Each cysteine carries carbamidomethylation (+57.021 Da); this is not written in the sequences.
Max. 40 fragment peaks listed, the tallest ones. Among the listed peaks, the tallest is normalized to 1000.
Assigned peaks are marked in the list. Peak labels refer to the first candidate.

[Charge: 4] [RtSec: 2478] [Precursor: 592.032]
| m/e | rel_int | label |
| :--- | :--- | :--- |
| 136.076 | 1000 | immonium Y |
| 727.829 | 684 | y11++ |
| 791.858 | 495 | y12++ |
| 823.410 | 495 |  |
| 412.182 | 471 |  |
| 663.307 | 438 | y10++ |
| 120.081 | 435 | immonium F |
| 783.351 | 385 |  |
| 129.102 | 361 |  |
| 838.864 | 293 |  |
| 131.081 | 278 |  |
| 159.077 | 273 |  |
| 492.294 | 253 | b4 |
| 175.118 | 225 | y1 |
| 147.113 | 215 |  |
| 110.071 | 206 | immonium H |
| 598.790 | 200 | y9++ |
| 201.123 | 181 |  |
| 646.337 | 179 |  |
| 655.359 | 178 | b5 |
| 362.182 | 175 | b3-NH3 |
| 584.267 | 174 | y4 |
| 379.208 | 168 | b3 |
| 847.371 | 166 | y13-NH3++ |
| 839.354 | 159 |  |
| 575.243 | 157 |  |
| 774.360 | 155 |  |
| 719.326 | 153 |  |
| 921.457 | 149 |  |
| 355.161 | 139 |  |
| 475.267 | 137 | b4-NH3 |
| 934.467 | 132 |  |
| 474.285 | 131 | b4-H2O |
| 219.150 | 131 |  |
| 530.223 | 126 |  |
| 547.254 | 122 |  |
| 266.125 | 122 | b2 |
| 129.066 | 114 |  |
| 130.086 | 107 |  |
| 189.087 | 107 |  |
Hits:
1. QHLLYQQEEERQAQFMMR (secure, 99%)
PTMs: none; Elemental formula: C101H157N31O31S2; Monoisotopic mass: 2364.1103 Da; Backbone bonds with an ion: 10 of 17; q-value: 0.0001; Neutral mass: 2364.099 Da; Order not shown by the fragments: Q1-H2, E10-Q14, F15-M17

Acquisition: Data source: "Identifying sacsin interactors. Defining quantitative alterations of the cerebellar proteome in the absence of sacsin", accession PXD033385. The study covers Homo sapiens and Mus musculus. Sample details: strain: C57BL/6; material: cerebellum; genotype: wild type; extract: whole tissue lysate (8 M urea); method: Orbitrap Exploris 480. Digested with trypsin. These are HCD spectra.